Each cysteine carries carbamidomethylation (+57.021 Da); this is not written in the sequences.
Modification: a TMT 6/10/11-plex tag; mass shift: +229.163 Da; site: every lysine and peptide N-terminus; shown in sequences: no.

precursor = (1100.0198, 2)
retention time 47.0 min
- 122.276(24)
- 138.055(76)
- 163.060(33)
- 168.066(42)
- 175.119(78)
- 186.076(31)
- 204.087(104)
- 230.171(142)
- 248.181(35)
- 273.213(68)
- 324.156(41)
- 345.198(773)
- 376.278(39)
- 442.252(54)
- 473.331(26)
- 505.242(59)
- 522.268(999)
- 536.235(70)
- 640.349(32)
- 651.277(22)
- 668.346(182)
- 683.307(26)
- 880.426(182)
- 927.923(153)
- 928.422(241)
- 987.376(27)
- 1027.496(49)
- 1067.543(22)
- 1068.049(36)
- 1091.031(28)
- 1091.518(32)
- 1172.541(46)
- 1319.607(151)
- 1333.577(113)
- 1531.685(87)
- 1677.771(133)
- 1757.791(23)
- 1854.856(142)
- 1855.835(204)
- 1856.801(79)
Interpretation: DPPEPDFPFQYDPSYR 99%
Elemental formula: C100[13C]4H140N21[15N]O31
Calculated monoisotopic mass: 2198.0159 Da
Share of listed intensity explained: 78%
Backbone bonds with an ion: 8 of 15
Organism: Rattus norvegicus
Measured neutral mass: 2198.025 Da
What each peak is: 175.119 (y1); 522.268 (y4); 928.422 (y7); 1172.541 (y9); 1319.607 (y10); 1531.685 (y12); 1757.791 (y14); 1854.856 (y15); 927.923 (y15^2+); 345.198 (b1); 442.252 (b2); 668.346 (b4); 880.426 (b6); 1027.496 (b7); 1677.771 (b12); 505.242 (y4-NH3); 640.349 (a4); 324.156 (int(PPE)); 536.235 (int(PPEPD)); 651.277 (int(PFQYD)); 683.307 (int(PPEPDF)); 230.171 (cleaved tag)

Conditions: The sample derives from Rattus norvegicus. The sample: material: adenohypophysis; multiplexed conditions: negative control and GnRH (gonadorelin) treated. The proteins underwent trypsin digestion. The measurements used Q Exactive HF as the mass spectrometer and HCD for fragmentation.